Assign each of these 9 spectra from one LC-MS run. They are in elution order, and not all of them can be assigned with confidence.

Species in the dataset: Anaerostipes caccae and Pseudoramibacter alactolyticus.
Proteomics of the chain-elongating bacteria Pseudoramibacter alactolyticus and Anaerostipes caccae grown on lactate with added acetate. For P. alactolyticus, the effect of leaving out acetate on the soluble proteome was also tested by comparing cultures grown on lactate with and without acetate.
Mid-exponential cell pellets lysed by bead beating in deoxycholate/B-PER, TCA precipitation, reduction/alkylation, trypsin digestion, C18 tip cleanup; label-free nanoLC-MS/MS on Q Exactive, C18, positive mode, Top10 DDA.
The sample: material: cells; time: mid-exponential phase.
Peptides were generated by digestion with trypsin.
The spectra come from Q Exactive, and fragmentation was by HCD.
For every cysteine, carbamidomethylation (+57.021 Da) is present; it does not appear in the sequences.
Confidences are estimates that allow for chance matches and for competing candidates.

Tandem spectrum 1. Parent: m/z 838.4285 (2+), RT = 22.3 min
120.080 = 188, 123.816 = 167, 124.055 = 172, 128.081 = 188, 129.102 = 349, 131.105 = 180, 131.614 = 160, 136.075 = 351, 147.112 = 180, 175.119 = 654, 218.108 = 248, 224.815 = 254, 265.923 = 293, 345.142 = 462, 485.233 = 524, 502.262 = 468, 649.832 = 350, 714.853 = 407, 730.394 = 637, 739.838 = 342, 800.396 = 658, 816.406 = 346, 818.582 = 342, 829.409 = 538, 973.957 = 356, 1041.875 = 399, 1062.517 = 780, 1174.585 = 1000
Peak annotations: 120.080 (imm F), 175.119 (y1), 345.142 (b3), 485.233 (y4-NH3), 502.262 (y4), 730.394 (y12(2+)), 800.396 (b7), 829.409 (precursor-H2O(2+)), 1062.517 (y9), 1174.585 (b10)
Candidates, best first:
- SEQIRGEVFQPTER, 90%
PTMs: none; Elemental formula: C71H114N22O25; Intensity explained: 54%

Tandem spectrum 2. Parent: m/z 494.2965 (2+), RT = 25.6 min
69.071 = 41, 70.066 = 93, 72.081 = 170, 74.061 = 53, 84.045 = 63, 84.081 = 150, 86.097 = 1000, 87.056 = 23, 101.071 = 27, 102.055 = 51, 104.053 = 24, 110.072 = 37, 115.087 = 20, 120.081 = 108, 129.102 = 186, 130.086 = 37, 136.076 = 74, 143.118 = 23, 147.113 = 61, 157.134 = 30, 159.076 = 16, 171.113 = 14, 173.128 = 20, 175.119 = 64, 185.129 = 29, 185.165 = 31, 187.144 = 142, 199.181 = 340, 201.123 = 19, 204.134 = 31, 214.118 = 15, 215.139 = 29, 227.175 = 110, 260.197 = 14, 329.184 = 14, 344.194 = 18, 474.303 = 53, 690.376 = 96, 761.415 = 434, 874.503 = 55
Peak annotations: 72.081 (imm V), 84.045 (imm E-H2O), 86.097 (imm L/I), 102.055 (imm E), 157.134 (internal IA-CO), 159.076 (internal AS), 173.128 (internal LS-CO), 175.119 (y1), 185.129 (internal IA), 199.181 (a2), 201.123 (internal LS), 227.175 (b2), 344.194 (y3-NH3), 474.303 (y4), 690.376 (y6), 761.415 (y7), 874.503 (y8)
Candidates, best first:
- IIASELSVR, 99%
PTMs: none; Elemental formula: C43H78N12O14; Intensity explained: 67%

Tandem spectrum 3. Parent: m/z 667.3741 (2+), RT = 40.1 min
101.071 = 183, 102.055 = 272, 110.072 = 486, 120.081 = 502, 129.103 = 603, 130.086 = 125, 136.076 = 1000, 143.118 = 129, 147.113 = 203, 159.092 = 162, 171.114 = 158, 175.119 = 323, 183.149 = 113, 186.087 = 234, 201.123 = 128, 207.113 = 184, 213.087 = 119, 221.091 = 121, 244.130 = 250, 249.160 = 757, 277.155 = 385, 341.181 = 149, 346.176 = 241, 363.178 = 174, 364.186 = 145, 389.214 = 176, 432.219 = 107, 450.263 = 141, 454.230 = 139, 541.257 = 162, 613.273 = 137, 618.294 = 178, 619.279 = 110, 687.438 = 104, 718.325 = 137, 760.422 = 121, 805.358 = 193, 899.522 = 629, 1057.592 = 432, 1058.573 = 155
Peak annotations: 101.071 (imm Q), 129.103 (y1-H2O), 130.086 (y1-NH3), 136.076 (imm Y), 147.113 (y1), 201.123 (internal SI), 213.087 (internal PD), 249.160 (a2), 277.155 (b2), 346.176 (b3-H2O), 364.186 (b3), 450.263 (y8(2+)), 454.230 (internal PDIQ), 687.438 (y6), 899.522 (y8), 1057.592 (y10)
Candidates, best first:
- LYSAPDIQSIVK, 85%
PTMs: none; Elemental formula: C61H100N14O19; Intensity explained: 53%

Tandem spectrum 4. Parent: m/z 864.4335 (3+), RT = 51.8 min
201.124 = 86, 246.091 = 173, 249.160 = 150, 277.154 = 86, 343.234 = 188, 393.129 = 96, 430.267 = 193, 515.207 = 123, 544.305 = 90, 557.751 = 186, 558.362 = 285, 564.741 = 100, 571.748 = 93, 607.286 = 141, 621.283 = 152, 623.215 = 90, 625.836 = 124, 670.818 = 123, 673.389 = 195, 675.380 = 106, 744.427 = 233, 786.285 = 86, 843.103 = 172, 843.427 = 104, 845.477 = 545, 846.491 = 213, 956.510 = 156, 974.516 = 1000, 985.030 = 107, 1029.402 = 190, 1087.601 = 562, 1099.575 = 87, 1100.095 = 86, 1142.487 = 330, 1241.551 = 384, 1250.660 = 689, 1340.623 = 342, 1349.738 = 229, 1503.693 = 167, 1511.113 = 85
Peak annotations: -
Candidates, best first: no confident match

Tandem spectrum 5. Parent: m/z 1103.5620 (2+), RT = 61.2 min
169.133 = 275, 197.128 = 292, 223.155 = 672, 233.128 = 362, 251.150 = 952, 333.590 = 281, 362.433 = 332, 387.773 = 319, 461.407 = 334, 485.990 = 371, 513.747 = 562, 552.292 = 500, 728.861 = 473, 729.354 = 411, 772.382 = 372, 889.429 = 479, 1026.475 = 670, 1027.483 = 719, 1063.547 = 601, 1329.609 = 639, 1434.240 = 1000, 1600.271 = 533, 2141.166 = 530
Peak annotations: -
Candidates, best first: no confident match

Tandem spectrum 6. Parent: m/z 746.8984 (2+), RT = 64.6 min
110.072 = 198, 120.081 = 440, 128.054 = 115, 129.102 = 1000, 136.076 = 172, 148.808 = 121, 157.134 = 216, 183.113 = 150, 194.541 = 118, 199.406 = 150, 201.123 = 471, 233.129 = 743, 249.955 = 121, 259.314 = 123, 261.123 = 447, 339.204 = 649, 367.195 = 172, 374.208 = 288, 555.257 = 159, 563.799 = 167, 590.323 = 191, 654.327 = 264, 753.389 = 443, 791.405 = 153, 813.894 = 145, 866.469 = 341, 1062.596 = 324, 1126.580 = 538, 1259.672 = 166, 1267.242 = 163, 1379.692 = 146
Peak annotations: 120.081 (imm F), 129.102 (y1-H2O), 136.076 (imm Y), 183.113 (a2), 367.195 (b4), 374.208 (internal PYI), 555.257 (y4), 563.799 (y9(2+)), 590.323 (y5-CH4SO), 654.327 (y5), 753.389 (y6), 866.469 (y7), 1062.596 (y9-CH4SO), 1126.580 (y9)
Candidates, best first:
- [Gln->pyro-Glu]-QVGVPYIVVFM[Oxidation]NK, 90%
PTMs: cyclisation to pyroglutamate on the N-terminus and oxidation on M11; Elemental formula: C71H109N15O18S; Intensity explained: 52%

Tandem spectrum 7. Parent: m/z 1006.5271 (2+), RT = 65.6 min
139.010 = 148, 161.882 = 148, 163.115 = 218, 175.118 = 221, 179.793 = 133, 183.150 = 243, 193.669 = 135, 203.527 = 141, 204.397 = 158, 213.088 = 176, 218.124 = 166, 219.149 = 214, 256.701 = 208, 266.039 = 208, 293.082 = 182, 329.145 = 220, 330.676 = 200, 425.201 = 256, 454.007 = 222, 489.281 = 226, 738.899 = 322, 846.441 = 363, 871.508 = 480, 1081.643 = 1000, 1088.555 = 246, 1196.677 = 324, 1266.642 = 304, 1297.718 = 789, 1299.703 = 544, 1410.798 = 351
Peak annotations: 175.118 (y1), 213.088 (internal DP), 329.145 (b3), 425.201 (b4-NH3), 871.508 (y8), 1081.643 (y10), 1196.677 (y11), 1297.718 (y12), 1410.798 (y13)
Candidates, best first:
- QAELCITDPIGEVLGQIR, 90%
PTMs: only the fixed ones; Elemental formula: C86H146N24O29S; Intensity explained: 45%

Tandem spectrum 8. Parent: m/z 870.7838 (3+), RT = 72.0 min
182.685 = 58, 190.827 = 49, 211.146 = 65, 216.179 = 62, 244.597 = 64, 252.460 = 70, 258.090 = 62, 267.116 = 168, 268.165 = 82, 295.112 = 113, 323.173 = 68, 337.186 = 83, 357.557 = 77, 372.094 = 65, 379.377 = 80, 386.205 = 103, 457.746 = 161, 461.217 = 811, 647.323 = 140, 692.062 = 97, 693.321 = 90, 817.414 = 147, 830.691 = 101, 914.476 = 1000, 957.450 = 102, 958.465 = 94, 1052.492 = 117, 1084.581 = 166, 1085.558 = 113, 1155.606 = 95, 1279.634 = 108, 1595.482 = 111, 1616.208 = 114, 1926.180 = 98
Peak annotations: 211.146 (internal LP), 258.090 (internal PC), 267.116 (a2), 268.165 (internal GLP), 295.112 (b2), 386.205 (internal ISAN), 457.746 (y9(2+)), 461.217 (y4), 647.323 (y6), 693.321 (b6), 817.414 (y8), 914.476 (y9), 957.450 (b8), 1052.492 (b9-H2O), 1084.581 (y11), 1155.606 (y12)
Candidates, best first:
- MYLGDIYTISANLAGLPGISVPCGK, 90%
PTMs: only the fixed ones; Elemental formula: C117H188N28O35S2; Intensity explained: 69%

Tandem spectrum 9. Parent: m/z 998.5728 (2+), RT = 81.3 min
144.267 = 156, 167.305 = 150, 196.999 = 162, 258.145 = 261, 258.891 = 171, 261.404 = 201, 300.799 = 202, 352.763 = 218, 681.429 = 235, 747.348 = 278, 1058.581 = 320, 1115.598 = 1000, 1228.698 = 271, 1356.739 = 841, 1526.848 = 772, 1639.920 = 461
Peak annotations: 258.145 (b3), 747.348 (y6), 1058.581 (y9), 1115.598 (y10), 1228.698 (y11), 1356.739 (y13), 1526.848 (y15), 1639.920 (y16)
Candidates, best first:
- SIGVIGLGAIGVLVANICNR, 90%
PTMs: only the fixed ones; Elemental formula: C87H154N26O25S; Intensity explained: 74%